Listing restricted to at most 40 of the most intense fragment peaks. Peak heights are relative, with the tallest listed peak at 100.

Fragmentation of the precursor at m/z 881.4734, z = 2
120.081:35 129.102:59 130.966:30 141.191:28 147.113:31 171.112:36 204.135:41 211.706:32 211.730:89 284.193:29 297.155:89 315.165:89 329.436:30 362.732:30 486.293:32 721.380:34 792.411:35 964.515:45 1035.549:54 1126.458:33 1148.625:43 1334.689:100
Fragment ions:
- y1, 147.11
- y2, 204.14
- y6, 721.38
- y7, 792.41
- y9, 964.52
- y10, 1035.55
- y11, 1148.63
- y13, 1334.69
- b2, 171.11
- b4, 315.17
- y1-H2O, 129.10
- b4-H2O, 297.16
- immonium F, 120.08
Possible peptides:
- IGGSIGEIATAAEQFLGK (prob. 99%)
PTMs: none; Elemental formula: C78H128N20O26; Intensity explained: 67%; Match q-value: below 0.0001; Source protein: Flotillin-like protein FloT (floT, O32076); Residues: 109-126; Protein's organism: Bacillus subtilis; Order not shown by the fragments: I1-G2, G3-S4, G6-E7, T10-A11, E13-L16

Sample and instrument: Material from Bacillus subtilis subsp. subtilis str. 168 was analysed. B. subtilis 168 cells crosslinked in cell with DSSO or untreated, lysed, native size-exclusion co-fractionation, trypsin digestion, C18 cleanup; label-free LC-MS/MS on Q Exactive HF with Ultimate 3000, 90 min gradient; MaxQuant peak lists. Conditions of this sample: strain: 168. The protein sample was treated with trypsin for digestion.